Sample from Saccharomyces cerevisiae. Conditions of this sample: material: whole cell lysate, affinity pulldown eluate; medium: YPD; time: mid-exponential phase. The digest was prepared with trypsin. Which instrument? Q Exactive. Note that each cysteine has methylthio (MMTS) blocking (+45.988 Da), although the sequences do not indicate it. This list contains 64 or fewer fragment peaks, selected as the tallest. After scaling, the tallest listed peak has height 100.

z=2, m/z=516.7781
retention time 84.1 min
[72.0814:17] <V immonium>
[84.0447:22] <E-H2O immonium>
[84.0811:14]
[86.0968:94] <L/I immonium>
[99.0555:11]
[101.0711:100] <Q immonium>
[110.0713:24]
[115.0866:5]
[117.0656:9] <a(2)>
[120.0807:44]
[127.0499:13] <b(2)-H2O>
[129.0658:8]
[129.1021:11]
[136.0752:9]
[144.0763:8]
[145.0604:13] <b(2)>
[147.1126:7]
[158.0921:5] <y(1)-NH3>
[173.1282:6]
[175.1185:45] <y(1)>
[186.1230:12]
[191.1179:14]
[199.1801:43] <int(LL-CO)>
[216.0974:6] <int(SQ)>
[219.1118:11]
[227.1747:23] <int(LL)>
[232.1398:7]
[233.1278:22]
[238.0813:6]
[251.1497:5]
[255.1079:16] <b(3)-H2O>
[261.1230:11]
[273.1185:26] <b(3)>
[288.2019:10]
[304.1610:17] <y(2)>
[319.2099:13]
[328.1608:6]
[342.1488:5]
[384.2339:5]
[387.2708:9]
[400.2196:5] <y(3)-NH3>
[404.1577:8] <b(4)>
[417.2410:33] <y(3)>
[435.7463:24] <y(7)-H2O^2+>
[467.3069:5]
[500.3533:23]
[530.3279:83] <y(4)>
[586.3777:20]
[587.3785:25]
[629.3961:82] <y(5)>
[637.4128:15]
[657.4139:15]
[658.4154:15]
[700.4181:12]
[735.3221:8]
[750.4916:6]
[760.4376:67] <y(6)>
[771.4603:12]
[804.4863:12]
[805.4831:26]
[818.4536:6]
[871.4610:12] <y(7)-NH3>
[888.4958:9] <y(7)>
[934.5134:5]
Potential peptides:
  GSQMVLLER (confidence 99%)
PTMs: none; Theoretical neutral mass: 1031.5434 Da; Precursor mass error: -1.7 ppm; Intensity explained: 61%; Bonds covered: 7 of 8; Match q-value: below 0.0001; Order not shown by the fragments: G1-S2